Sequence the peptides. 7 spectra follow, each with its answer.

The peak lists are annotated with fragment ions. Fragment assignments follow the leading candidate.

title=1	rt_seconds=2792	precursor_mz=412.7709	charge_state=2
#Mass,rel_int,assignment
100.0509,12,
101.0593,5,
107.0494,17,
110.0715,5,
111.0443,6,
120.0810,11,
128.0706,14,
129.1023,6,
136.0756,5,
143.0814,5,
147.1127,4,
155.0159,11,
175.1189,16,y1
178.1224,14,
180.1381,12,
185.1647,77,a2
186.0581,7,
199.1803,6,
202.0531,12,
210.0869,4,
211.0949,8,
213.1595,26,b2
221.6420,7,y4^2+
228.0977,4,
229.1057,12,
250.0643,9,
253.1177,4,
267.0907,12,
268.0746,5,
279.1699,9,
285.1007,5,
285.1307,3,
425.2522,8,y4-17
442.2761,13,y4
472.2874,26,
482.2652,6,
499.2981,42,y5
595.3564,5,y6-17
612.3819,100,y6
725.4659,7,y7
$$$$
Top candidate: VILGPGLR
Estimated confidence: very high

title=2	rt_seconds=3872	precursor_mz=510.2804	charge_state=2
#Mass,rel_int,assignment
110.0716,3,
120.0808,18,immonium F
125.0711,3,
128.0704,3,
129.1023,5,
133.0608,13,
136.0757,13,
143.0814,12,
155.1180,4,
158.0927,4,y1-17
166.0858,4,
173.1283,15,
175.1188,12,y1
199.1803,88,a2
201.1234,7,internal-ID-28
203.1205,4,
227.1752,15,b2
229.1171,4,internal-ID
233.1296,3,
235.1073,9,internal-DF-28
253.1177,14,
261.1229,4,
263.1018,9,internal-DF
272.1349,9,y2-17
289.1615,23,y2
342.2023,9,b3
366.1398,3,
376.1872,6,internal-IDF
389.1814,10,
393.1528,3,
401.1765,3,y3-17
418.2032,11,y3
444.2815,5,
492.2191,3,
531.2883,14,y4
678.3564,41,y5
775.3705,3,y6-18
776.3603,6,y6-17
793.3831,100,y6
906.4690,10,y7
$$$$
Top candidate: LIDFLENR
Estimated confidence: very high

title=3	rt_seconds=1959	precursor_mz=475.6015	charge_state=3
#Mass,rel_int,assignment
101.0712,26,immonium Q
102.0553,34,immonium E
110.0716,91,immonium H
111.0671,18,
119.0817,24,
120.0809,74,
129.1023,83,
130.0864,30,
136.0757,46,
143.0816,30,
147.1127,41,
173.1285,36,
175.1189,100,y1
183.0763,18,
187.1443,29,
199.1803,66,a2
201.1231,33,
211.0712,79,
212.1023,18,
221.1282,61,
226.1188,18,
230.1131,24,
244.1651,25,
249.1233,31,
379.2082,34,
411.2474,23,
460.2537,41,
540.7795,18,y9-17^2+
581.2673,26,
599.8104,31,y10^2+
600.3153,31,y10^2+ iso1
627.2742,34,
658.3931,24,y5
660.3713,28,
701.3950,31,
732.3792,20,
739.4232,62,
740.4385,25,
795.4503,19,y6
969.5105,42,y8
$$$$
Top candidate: IITQSSHEIIQR
Estimated confidence: high

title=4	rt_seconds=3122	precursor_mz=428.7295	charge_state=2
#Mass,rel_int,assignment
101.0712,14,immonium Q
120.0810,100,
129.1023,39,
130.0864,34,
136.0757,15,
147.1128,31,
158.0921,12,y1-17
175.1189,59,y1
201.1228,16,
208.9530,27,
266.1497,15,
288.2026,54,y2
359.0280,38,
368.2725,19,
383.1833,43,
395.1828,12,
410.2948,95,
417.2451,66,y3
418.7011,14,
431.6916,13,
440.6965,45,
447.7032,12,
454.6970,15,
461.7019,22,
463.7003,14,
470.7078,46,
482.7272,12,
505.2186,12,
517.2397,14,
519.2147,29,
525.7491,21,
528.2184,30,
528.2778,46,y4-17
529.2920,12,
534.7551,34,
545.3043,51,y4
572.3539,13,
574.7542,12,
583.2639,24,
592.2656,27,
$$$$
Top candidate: [Gln->pyro-Glu]-QSLQELR
Estimated confidence: very high

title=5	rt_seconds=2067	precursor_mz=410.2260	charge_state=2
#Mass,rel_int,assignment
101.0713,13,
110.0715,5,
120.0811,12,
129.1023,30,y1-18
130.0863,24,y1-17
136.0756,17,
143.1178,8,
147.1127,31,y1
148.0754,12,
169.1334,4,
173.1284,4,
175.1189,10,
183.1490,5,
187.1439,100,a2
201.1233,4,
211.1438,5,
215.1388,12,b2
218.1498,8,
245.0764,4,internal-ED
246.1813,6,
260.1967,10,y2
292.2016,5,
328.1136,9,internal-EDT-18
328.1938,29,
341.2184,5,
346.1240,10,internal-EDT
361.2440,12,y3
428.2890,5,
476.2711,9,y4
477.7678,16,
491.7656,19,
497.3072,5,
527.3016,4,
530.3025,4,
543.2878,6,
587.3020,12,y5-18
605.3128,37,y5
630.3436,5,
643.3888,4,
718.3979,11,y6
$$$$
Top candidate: TLEDTLK
Estimated confidence: very high

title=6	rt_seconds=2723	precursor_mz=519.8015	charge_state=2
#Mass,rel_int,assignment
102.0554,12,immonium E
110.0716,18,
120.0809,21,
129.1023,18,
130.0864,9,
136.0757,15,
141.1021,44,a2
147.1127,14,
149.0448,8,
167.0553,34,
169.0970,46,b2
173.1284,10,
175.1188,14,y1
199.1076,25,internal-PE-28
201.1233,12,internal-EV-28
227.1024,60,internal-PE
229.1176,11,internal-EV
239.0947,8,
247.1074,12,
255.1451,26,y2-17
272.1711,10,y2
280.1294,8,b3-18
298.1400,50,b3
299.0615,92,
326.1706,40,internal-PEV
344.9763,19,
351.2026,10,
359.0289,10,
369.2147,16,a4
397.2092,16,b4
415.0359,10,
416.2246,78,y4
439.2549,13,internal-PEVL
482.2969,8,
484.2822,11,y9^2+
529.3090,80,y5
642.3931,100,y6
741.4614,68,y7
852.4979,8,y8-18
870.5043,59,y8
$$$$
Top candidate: APEVLLGSPR
Estimated confidence: very high

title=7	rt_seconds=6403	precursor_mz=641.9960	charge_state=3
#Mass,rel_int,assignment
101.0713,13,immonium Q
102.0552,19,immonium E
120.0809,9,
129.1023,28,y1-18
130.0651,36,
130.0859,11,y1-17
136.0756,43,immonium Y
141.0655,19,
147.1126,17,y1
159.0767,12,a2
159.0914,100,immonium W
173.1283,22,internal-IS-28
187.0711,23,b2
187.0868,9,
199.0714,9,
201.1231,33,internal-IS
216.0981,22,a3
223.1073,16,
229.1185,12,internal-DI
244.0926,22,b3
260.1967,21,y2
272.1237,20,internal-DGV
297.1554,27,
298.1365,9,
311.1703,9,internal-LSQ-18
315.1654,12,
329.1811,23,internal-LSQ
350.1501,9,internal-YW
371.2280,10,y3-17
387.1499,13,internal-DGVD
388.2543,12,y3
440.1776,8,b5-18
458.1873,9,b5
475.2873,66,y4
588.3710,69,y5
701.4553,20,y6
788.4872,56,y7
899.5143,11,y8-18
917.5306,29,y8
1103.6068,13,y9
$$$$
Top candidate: ADGVDISYWESLLSQLK
Estimated confidence: very high

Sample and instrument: Sample from Drosophila melanogaster. The proteins underwent trypsin digestion. The spectra come from Q Exactive, and fragmentation was by HCD.